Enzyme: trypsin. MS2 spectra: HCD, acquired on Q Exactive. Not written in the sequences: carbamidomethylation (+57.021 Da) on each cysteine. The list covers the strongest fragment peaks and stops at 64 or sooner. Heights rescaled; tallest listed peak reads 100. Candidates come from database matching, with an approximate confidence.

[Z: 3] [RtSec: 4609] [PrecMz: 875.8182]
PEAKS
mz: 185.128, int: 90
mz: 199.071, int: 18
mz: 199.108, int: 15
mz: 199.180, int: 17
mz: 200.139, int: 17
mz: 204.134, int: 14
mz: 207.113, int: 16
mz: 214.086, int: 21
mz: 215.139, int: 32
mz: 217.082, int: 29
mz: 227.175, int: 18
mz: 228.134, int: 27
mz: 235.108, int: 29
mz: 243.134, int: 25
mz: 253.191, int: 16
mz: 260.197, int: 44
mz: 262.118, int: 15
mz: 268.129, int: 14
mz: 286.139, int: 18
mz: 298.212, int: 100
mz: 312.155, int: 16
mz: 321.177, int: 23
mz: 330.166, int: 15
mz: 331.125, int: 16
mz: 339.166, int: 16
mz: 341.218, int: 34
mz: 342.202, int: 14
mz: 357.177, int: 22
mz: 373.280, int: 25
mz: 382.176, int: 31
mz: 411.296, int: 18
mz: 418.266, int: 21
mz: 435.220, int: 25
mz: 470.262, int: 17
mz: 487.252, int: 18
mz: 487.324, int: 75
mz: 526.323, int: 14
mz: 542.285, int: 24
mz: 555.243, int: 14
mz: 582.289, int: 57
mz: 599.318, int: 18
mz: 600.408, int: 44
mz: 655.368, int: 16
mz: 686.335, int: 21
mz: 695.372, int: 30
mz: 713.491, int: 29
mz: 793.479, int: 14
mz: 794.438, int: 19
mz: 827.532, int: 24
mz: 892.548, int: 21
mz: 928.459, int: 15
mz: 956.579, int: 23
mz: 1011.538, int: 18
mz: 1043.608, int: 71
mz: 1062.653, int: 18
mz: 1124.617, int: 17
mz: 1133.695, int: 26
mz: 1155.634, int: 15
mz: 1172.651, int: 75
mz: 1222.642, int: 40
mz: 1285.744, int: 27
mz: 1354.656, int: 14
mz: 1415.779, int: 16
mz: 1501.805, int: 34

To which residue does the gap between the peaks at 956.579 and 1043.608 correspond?
For a gap of 87.029, the match is serine (S), with residue mass 87.032.

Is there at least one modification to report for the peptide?
No reportable modification.

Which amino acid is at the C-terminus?
K = lysine.

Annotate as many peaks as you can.
185.128	b2
199.071	internal SE-18
199.108	internal PT
199.180	internal LI-28
200.139	internal NL-28
215.139	internal EL-28
217.082	internal SE
227.175	internal LI
228.134	internal NL
243.134	internal EL
260.197	y2
268.129	internal PTS-18
286.139	internal PTS
298.212	b3
312.155	internal LSE-18
330.166	internal LSE
331.125	internal SEN
339.166	internal ENL-18
341.218	internal NLL
342.202	internal ILD
357.177	internal ENL
373.280	y3
411.296	b4
470.262	internal ENLL
487.324	y4
526.323	b5
600.408	y5
655.368	b6
713.491	y6
827.532	y7
956.579	y8
1011.538	b10
1043.608	y9
1124.617	b11
1155.634	y10-17
1172.651	y10
1285.744	y11
1501.805	y13

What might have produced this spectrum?
ALILDEPTSALSELESENLLNLLK - 99%

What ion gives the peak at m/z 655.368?
The peak at m/z 655.368 belongs to b6, i.e. the first 6 residues (ALILDE), charge 1+.

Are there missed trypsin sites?
Missed sites: 0.